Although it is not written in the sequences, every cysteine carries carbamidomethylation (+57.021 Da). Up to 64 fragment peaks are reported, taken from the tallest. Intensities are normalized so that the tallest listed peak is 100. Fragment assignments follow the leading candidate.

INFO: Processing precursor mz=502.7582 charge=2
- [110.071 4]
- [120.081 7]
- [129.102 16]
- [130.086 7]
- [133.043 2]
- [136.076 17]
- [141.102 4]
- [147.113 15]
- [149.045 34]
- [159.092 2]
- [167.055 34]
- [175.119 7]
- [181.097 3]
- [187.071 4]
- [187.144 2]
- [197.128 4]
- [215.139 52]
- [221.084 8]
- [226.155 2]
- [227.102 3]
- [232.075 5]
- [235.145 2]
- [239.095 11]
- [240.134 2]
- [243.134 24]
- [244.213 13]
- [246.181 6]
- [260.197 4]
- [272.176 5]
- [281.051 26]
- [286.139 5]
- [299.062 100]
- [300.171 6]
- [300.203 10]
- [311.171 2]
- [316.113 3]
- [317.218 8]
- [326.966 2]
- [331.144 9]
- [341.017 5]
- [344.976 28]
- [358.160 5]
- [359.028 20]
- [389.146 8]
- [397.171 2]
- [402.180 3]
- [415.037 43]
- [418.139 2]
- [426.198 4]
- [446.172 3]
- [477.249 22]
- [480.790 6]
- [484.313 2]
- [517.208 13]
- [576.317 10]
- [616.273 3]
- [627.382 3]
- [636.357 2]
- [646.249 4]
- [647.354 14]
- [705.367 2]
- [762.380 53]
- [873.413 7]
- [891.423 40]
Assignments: 147.113 [y1 +K]; 246.181 [y2 +V]; 317.218 [y3 +A]; 477.249 [y4 +C]; 576.317 [y5 +V]; 647.354 [y6 +A]; 762.380 [y7 +D]; 891.423 [y8 +E]; 243.134 [b2 +IE]; 358.160 [b3 +D]; 129.102 [y1-H2O]; 130.086 [y1-NH3]; 873.413 [y8-H2O]; 215.139 [a2]; 286.139 [internal-DAV]; 316.113 [internal-EDA]; 331.144 [internal-AVC]; 402.180 [internal-AVCA]; 446.172 [internal-DAVC]; 133.043 [immonium C(cam)]
Candidates, best first: {"IEDAVCAVK": 0.99}
Modifications: only the fixed ones | Elemental formula: C42H73N11O15S | Calculated monoisotopic mass: 1003.5008 Da | Precursor mass error: +1.0 ppm | Explained intensity: 39% | Bond coverage: 8 of 8 | Protein match: Chaperonin 1 60 kDa (EHI_178570, A0A8U0WP12) | Location: 401-409 | Taxon: Entamoeba histolytica | Observed mass: 1003.502 Da | Order taken from the database: none

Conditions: The material is from Entamoeba histolytica HM-1:IMSS. Proteins were cut into peptides with trypsin. Instrument of acquisition: Orbitrap Fusion Lumos.